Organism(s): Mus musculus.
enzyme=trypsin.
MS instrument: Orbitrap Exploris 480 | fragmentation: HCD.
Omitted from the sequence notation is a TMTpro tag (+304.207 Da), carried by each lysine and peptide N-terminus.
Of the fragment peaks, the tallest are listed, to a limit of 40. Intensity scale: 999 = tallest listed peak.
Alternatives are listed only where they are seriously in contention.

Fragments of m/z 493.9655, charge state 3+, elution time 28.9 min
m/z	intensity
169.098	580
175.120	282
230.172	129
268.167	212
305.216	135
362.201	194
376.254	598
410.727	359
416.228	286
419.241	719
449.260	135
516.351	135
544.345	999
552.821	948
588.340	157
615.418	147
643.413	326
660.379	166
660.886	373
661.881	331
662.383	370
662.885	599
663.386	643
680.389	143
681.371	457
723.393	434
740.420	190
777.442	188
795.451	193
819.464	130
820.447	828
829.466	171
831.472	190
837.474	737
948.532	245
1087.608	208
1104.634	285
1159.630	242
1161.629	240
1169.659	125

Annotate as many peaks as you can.
y1 175.120, y4 416.228, y7 740.420, y8 837.474, y8^2+ 419.241, y11 1104.634, y11^2+ 552.821, b1 376.254, b3 544.345, b4 643.413, y7-NH3 723.393, y7-NH3^2+ 362.201, y8-H2O 819.464, y8-NH3 820.447, y8-NH3^2+ 410.727, y11-NH3 1087.608, a3 516.351, a4 615.418, PA internal 169.098, PAV internal 268.167, whole tag 305.216

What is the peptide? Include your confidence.
1. APAVPPARPGSR, 99%